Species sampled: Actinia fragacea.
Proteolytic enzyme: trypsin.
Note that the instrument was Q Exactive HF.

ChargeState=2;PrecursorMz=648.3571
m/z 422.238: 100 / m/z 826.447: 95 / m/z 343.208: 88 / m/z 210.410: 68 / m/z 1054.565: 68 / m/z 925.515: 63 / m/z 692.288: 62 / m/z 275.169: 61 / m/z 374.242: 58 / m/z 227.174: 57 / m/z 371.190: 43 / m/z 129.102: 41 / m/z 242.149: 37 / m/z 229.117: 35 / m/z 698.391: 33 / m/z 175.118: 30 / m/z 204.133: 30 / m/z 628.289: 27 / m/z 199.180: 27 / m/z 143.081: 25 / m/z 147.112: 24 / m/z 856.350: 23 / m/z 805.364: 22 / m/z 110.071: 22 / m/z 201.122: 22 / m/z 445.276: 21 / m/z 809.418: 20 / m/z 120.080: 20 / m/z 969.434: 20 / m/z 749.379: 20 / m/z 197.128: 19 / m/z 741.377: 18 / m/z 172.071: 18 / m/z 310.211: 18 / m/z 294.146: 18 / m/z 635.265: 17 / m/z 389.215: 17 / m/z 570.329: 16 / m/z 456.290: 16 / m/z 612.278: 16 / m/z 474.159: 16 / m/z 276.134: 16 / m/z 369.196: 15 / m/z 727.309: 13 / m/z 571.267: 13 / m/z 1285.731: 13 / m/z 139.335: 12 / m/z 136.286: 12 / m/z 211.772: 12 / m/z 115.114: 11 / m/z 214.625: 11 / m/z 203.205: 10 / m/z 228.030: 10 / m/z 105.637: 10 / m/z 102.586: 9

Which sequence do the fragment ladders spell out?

The precursor sits at m/z 648.3571 with charge 2+, so the neutral mass is 1294.700 Da.

Reading the y ions from the C-terminus, with water plus a proton (19.018) as the start:
y1 175.118: +156.100 = R
y3 343.208: +168.090 = a gap (could be A + P, in either order)
y4 456.290: +113.082 = L/I
y5 570.329: +114.039 = N
y6 698.391: +128.062 = Q
y7 826.447: +128.056 = Q
y8 925.515: +99.068 = V
y9 1054.565: +129.050 = E
Delta (MH+ - last y): 241.14 = a gap (could be L/I + Q, in either order)

The b-ion series, read from the N-terminus, with a start of 1.007 (one proton):
b2 143.081: +142.074 = possibly A + A
b3 242.149: +99.068 = V
b4 371.190: +129.041 = E

Together the steps give (142.074 Da)VEVQQNL(168.090 Da)R, with each open stretch written as its mass. Any L could be I.

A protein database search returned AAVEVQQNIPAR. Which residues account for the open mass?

142.074 = AA (calculated 142.074)
168.090 = PA (calculated 168.090)
Calculated mass 1294.699 Da; observed 1294.700 Da.

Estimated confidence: 0.99
Peak assignments: 143.08 = b2; 175.12 = y1; 242.15 = b3; 343.21 = y3; 371.19 = b4; 456.29 = y4; 570.33 = y5; 698.39 = y6; 809.42 = y7-NH3; 826.45 = y7; 925.52 = y8; 1054.57 = y9